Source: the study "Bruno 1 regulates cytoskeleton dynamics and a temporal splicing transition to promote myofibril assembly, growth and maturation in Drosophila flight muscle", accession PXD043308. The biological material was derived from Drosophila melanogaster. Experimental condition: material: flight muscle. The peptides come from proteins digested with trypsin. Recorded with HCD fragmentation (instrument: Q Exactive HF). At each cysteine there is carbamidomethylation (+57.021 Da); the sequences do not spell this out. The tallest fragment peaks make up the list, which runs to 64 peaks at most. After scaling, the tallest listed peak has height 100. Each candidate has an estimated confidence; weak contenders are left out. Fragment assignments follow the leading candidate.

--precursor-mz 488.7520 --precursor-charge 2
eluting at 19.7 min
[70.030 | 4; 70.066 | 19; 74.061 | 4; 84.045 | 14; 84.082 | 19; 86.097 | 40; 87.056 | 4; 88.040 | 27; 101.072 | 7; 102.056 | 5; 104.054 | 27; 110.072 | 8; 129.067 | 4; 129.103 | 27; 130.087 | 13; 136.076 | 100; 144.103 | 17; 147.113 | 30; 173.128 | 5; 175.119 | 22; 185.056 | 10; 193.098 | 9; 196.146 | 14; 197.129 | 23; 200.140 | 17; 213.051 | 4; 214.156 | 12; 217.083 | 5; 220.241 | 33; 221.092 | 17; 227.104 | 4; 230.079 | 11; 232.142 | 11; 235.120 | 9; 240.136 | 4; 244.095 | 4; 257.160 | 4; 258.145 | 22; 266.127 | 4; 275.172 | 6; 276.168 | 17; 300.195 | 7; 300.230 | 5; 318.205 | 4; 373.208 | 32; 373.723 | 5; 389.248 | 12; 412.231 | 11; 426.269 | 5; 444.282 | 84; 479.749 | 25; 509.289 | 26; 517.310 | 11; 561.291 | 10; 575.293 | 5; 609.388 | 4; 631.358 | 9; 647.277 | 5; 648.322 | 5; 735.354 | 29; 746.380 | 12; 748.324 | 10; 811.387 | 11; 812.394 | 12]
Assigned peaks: immonium L/I (86.10), y3 (373.21), y1 (147.11), y7 (735.35), y1-H2O (129.10), precursor-H2O++ (479.75), y2-H2O (258.15), immonium K-NH3 (84.08), immonium P (70.07), immonium E-H2O (84.05), y1-NH3 (130.09), a2 (214.16), y5 (561.29), a1 (101.07), immonium E (102.06), y6 (648.32), immonium T (74.06)
Assignment: QLSSSTPEK
Reliability: 0.99
PTMs: none; Chemical formula: C40H69N11O17; Theoretical neutral mass: 975.4873 Da; Explained intensity: 32%; Protein: Protein purity of essence (poe, Q9VLT5); Order not fixed by the main ion series: Q1-L2, S5-T6, P7-E8